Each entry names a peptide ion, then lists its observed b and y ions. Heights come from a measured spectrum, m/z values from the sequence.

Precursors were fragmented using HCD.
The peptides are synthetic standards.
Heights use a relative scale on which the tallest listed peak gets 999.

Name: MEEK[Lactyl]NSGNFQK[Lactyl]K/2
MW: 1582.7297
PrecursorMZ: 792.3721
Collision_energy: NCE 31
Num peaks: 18
147.113 720 y(1)
261.090 965 b(2)
347.229 793 y(2)
390.133 319 b(3)
440.730 17 y(7)^2
475.287 151 y(3)
555.232 110 b(9)^2
590.249 107 b(4)
622.356 472 y(4)
662.331 38 y(10)^2
704.292 108 b(5)
719.319 13 b(11)^2
736.399 28 y(5)
791.324 48 b(6)
880.452 824 y(7)
994.495 999 y(8)
1194.611 377 y(9)
1323.654 152 y(10)

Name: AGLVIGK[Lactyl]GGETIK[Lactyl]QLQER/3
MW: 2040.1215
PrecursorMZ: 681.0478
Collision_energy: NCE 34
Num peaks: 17
129.066 212 b(2)
175.119 629 y(1)
242.150 563 b(3)
304.162 185 y(2)
341.218 364 b(4)
432.220 337 y(3)
437.243 138 y(6)^2
545.304 486 y(4)
673.363 736 y(5)
711.440 75 b(7)
873.479 999 y(6)
954.525 65 b(10)
985.549 79 y(17)^2
986.563 187 y(7)
1055.573 85 b(11)
1087.611 164 y(8)
1330.696 154 y(11)

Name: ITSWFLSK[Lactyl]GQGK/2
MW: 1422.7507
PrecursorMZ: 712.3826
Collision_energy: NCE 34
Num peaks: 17
147.113 252 y(1)
204.134 229 y(2)
215.139 382 b(2)
302.171 76 b(3)
332.193 127 y(3)
389.214 600 y(4)
395.227 27 y(7)^2
488.250 105 b(4)
589.330 324 y(5)
635.319 52 b(5)
676.362 999 y(6)
789.446 864 y(7)
835.435 48 b(7)
936.515 966 y(8)
1122.594 230 y(9)
1209.626 501 y(10)
1310.674 183 y(11)

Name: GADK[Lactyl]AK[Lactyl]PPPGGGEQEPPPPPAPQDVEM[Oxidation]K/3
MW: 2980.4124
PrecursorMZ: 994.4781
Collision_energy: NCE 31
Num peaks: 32
147.113 153 y(1)
258.127 85 b(5)^2
294.148 67 y(2)
423.191 180 y(3)
444.209 253 b(4)
515.246 166 b(5)
515.747 80 y(9)^2
522.259 54 y(4)
532.275 131 b(10)^2
564.274 557 y(10)^2
612.800 787 y(11)^2
637.286 45 y(5)
661.326 396 y(12)^2
709.853 839 y(13)^2
715.362 588 b(6)
765.345 10 y(6)
782.368 30 b(15)^2
862.398 256 y(7)
879.421 14 b(17)^2
909.468 19 b(8)
933.435 117 y(8)
976.473 999 b(19)^2
1030.487 161 y(9)
1063.542 91 b(10)
1120.563 51 b(11)
1127.540 157 y(10)
1134.036 414 y(22)^2
1224.593 257 y(11)
1321.646 129 y(12)
1418.698 168 y(13)
1434.686 31 b(14)
1563.729 218 b(15)

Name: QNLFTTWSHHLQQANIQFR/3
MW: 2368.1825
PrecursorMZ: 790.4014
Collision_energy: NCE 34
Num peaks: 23
175.119 519 y(1)
243.109 517 b(2)
322.187 78 y(2)
356.193 273 b(3)
450.246 147 y(3)
563.330 83 y(4)
627.839 422 y(10)^2
677.373 218 y(5)
696.368 352 y(11)^2
739.884 268 y(12)^2
747.368 61 b(12)^2
748.410 305 y(6)
832.924 329 y(13)^2
876.469 388 y(7)
883.448 329 y(14)^2
933.972 721 y(15)^2
1004.527 999 y(8)
1007.506 565 y(16)^2
1064.048 192 y(17)^2
1117.611 845 y(9)
1254.670 710 y(10)
1391.729 123 y(11)
1478.761 127 y(12)

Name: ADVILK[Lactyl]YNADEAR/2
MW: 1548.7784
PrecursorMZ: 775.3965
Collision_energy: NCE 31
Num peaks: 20
175.119 725 y(1)
187.071 195 b(2)
246.156 173 y(2)
286.140 904 b(3)
338.156 10 y(6)^2
375.199 145 y(3)
399.224 478 b(4)
490.226 48 y(4)
512.308 80 b(5)
519.746 25 y(8)^2
530.787 129 b(9)^2
561.263 224 y(5)
576.288 109 y(9)^2
675.306 611 y(6)
712.424 64 b(6)
838.369 853 y(7)
1038.485 999 y(8)
1060.567 40 b(9)
1151.569 554 y(9)
1264.653 128 y(10)

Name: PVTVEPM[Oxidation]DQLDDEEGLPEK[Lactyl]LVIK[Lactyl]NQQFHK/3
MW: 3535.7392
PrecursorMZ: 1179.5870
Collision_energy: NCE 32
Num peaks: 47
147.113 234 y(1)
197.128 451 b(2)
284.172 170 y(2)
298.176 718 b(3)
344.182 32 y(5)^2
397.245 232 b(4)
501.262 90 y(7)^2
526.287 999 b(5)
557.804 83 y(8)^2
559.299 68 y(4)
687.357 74 y(5)
763.938 8 y(11)^2
770.375 80 b(7)
801.400 379 y(6)
876.986 721 y(13)^2
885.402 183 b(8)
933.528 45 y(14)^2
962.039 69 y(15)^2
1001.516 557 y(7)
1013.461 48 b(9)
1026.560 13 y(16)^2
1091.081 58 y(17)^2
1114.600 526 y(8)
1126.545 110 b(10)
1148.595 15 y(18)^2
1162.546 497 b(20)^2
1212.080 31 b(21)^2
1213.669 393 y(9)
1262.650 28 y(20)^2
1326.679 21 y(21)^2
1326.753 90 y(10)
1356.599 55 b(12)
1368.680 34 b(23)^2
1384.193 16 y(22)^2
1485.641 85 b(13)
1489.731 31 b(25)^2
1506.237 364 y(24)^2
1526.869 55 y(11)
1570.758 266 y(25)^2
1614.684 53 b(14)
1620.292 280 y(26)^2
1655.911 25 y(12)
1670.816 86 y(27)^2
1752.964 335 y(13)
1784.789 198 b(16)
1866.048 18 y(14)
1923.070 5 y(15)

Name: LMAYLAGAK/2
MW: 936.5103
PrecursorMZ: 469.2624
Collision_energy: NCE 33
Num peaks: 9
147.113 316 y(1)
218.150 150 y(2)
245.132 342 b(2)
275.171 439 y(3)
346.208 580 y(4)
459.293 313 y(5)
622.356 397 y(6)
693.393 999 y(7)
824.433 332 y(8)